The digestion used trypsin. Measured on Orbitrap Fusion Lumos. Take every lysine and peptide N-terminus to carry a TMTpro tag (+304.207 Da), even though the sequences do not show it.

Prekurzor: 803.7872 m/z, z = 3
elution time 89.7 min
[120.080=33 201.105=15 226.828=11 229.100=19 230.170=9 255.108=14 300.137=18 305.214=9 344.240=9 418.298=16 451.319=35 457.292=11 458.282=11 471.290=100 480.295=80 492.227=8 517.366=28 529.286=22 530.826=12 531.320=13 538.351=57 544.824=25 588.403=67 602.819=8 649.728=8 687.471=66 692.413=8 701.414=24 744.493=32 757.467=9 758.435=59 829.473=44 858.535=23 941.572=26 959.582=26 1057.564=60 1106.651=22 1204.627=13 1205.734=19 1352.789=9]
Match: LVAVGNTFVFPMAGYSK (prob. 99%)
Chemical formula: C101[13C]14H179N21[15N]4O28S | Monoisotopic mass: 2408.3423 Da | Mass error: -1.1 ppm | Bond coverage: 15 of 16 | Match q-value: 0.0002 | Precursor neutral mass: 2408.340 Da | Order not fixed by the main ion series: P11-M12
Interpreted peaks: 588.403 is b3, 687.471 is b4, 1057.564 is y7, 758.435 is y4, 538.351 is y2, 829.473 is y5, 451.319 is y1, 120.080 is imm. F, 744.493 is b5, 517.366 is b2, 941.572 is b7-H2O, 959.582 is b7, 701.414 is y3, 858.535 is b6, 1106.651 is b8, 529.286 is y7++, 229.100 is PM internal, 300.137 is PMA internal, 418.298 is b1, 201.105 is PM-CO internal, 1204.627 is y8, 305.214 is whole tag, 1352.789 is b10, 602.819 is y8++